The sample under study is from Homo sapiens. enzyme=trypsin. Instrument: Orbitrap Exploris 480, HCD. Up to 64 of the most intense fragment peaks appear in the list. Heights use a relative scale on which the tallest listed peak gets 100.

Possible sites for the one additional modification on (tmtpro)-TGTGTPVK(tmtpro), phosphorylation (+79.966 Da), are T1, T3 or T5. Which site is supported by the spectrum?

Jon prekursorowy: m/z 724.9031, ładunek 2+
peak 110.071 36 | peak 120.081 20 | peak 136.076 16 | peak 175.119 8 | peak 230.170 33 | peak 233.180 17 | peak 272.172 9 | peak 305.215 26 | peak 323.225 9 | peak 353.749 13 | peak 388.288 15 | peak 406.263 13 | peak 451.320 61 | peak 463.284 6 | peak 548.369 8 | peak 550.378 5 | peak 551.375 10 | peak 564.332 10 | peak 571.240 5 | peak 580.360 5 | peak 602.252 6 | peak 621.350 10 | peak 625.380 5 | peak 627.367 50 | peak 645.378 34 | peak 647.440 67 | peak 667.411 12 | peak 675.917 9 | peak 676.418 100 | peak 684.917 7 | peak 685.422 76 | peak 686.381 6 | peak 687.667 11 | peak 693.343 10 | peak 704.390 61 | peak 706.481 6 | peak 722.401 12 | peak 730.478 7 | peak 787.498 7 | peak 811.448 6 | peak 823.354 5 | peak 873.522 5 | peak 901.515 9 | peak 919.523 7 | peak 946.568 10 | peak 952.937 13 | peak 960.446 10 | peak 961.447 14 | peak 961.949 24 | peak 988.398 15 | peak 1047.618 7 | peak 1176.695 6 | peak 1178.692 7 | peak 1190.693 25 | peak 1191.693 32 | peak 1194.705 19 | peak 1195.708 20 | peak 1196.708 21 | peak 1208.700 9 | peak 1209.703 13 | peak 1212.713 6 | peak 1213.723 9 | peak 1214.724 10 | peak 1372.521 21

The answer is T5, corresponding to (tmtpro)-TGTGT(ph)PVK(tmtpro). The site that agrees with b3 at 564.332 and b4 at 621.350 is T5 and not T3. T5 accounts for b1 at 406.263, b3 at 564.332 and b4 at 621.350, which T1 cannot do.

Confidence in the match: 0.99
Interpreted peaks:
whole tag	305.215
b1	406.263
y1	451.320
b2	463.284
b3	564.332
b4	621.350
y3	647.440
p-H3PO4++	675.917
b5-H3PO4	704.390
y4-H3PO4	730.478
y5-H3PO4	787.498